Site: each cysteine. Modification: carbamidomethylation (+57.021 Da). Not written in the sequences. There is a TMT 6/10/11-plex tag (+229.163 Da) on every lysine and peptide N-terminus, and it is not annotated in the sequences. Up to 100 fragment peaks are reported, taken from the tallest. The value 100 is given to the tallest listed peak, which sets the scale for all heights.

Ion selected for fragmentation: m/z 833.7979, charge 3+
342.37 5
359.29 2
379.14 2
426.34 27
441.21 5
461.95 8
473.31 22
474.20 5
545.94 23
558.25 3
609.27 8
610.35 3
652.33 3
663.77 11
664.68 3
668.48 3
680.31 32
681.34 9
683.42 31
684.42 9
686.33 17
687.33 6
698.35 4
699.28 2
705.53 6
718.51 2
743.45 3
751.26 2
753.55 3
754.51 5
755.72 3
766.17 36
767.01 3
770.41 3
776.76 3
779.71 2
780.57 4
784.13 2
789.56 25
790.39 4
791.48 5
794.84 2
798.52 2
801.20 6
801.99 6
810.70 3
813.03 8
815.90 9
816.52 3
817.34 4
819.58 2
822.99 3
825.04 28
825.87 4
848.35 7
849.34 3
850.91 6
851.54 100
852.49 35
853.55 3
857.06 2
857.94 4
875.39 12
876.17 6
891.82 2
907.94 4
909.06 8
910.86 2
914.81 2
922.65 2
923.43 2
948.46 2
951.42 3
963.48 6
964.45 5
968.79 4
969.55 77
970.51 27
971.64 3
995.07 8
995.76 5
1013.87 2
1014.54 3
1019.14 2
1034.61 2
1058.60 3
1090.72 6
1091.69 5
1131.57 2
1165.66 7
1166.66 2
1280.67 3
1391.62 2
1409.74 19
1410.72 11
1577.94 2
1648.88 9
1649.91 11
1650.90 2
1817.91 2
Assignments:
y6 2+ 426.34
y7 2+ 461.95
y2 473.31
y2 isotope 474.20
y9 2+ 545.94
b3 558.25
y4 683.42
y4 isotope 684.42
b4 686.33
b4 isotope 687.33
b11 2+ 705.53
y5 754.51
y13 2+ 766.17
b13 2+ 789.56
b14-H2O 2+ or y14 2+ 815.90
b14 2+ 825.04
y6 851.54
y6 isotope 852.49
b16 2+ 909.06
y7 922.65
b17-H2O 2+ 948.46
b7 969.55
b7 isotope 970.51
y9 1090.72
b9 1165.66
b9 isotope 1166.66
b10 1280.67
b11 1409.74
b11 isotope 1410.72
b14 1648.88
b14 isotope 1649.91
Best candidate: EAQQPSVPVDEPAAPAPLPK
Chance of being right: 99%
Elemental formula: C107[13C]8H185N25[15N]2O34 | Monoisotopic mass: 2498.3786 Da | Error: -2.7 ppm | Backbone bonds with an ion: 11 of 19 | Protein: Hematopoietic lineage cell-specific protein (Hcls1, Q68FX4) | Residues: 277-296 | Order not shown by the fragments: E1-Q3, P5-V7, P8-V9, P12-A13, P17-L18, P19-K20

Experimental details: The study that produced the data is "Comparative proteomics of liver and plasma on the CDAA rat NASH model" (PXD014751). Sample source (organism): Rattus norvegicus. Recorded for this sample: strain: Han Wistar (RjHan:WI); time: 12 weeks on diet; diet: CDAA and CSAA animals mixed in one TMT plex. Digestion of the proteins employed trypsin. Spectra were recorded on Orbitrap Fusion Lumos using CID fragmentation. Fragment masses are of low resolution, good to about 0.5 m/z.